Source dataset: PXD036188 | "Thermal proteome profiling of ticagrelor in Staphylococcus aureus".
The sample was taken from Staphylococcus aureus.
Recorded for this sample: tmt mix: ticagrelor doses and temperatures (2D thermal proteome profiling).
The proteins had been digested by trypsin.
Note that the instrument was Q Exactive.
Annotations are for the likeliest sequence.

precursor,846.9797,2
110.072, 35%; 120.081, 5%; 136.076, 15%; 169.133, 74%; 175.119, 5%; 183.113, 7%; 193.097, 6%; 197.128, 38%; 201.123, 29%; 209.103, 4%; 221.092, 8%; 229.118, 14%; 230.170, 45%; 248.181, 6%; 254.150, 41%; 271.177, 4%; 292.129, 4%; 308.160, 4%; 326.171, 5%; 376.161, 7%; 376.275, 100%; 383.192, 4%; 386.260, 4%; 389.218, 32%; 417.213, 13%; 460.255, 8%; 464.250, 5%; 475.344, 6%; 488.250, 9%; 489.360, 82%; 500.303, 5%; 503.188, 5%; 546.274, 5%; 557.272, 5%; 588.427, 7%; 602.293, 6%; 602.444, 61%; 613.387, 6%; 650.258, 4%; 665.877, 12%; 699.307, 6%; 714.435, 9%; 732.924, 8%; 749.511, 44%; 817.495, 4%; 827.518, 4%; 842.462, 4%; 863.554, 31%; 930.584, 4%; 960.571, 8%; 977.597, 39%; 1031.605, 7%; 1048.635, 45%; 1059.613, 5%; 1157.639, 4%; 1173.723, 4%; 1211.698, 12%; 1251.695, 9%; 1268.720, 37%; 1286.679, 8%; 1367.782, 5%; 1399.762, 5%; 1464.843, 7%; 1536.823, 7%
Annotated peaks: 376.28: y1+ | 489.36: y2+ | 169.13: internal VP-CO | 602.44: y3+ | 1048.64: y7+ | 230.17: cleaved tag | 749.51: y4+ | 254.15: internal PVG | 977.60: y6+ | 197.13: internal VP | 1268.72: y9+ | 863.55: y5+ | 201.12: a2+ | 136.08: Imm-Y | 229.12: b2+ | 417.21: internal PVGY | 1211.70: y8+ | 1251.70: y9-NH3+ | 488.25: internal PVGYA | 960.57: y6-NH3+ | 732.92: y11++ | 221.09: internal GY | 376.16: internal NNF | 1464.84: y11+ | 1031.61: y7-NH3+ | 602.29: internal PVGYAN | 193.10: internal GY-CO | 464.25: b5-H2O+ | 1367.78: y10+ | 120.08: Imm-F | 326.17: b3+ | 308.16: b3-H2O+ | 292.13: internal GYA
Top candidate: EVPVGYANNFLLK(tmt)
Confidence: near certain
Chemical formula: C77[13C]4H126N17[15N]O21 | Error: -0.1 ppm | Intensity explained: 78% | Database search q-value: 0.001 | Source protein: Large ribosomal subunit protein bL9 (rplI, P66317) | Protein positions: 20-32 | Measured neutral mass: 1691.945 Da | Order not fixed by the main ion series: E1-V2